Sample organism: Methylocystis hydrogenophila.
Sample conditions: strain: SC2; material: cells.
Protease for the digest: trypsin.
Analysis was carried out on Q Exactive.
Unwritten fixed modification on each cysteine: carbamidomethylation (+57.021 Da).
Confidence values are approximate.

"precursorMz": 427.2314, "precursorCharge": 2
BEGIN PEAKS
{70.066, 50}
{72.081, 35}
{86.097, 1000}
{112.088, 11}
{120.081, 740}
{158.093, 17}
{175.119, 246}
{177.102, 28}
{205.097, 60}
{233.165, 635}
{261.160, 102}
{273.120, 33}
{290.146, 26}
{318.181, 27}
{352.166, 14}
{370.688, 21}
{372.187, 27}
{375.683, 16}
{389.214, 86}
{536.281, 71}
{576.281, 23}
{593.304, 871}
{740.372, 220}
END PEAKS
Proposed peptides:
1) LFGFVDR | very strong
Modified residues: none | Matched intensity: 98% | Backbone bonds with an ion: 6 of 6 | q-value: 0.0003 | Observed mass: 852.448 Da | Residues the ladder does not order: none
Matched peaks: y1 (175.119); y2 (290.146); y3 (389.214); y4 (536.281); y5 (593.304); y6 (740.372); y6^2+ (370.688); b2 (261.160); b3 (318.181); y1-NH3 (158.093); y2-NH3 (273.120); y3-NH3 (372.187); y5-NH3 (576.281); a2 (233.165); internal FG-CO (177.102); internal FG (205.097); internal FGF (352.166); immonium V (72.081); immonium L/I (86.097); immonium R-NH3 (112.088); immonium F (120.081)